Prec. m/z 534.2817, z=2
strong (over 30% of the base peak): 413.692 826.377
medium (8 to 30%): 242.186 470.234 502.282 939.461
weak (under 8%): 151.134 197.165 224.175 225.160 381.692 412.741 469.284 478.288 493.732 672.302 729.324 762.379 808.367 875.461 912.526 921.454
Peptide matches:
  KLPGGSYM(+15.99)AK | 98%
Mods: oxidation on M8 | Formula: C47H78N12O14S | Precursor error: +0.7 ppm | Backbone bonds with an ion: 5 of 9 | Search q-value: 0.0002 | From protein: HLA class II histocompatibility antigen, DR beta 5 chain (HLA-DRB5, Q30154) | Position in protein: 5-14 | Species: Homo sapiens | Precursor neutral mass: 1066.549 Da
Assigned peaks: 826.377: y8, 413.692: y8 2+, 470.234: y9 2+, 502.282: precursor-CH4SO 2+, 939.461: y9, 242.186: b2, 762.379: y8-CH4SO, 729.324: y7, 808.367: y8-H2O, 381.692: y8-CH4SO 2+, 921.454: b9, 672.302: y6, 224.175: b2-H2O, 225.160: b2-NH3, 875.461: y9-CH4SO

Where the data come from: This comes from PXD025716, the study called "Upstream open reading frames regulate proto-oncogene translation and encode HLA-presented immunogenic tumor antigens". Sampled organism(s): Homo sapiens. Recorded for this sample: material: CD34-enriched hematopoietic progenitor cells from mobilized blood; clinical group: benign (no hematological malignancy); extract: HLA class I peptides (W6/32 immunoaffinity); method: nano-LC-MS/MS, Orbitrap Fusion Lumos, CID, positive. No protease was added before measurement. Acquired with CID fragmentation.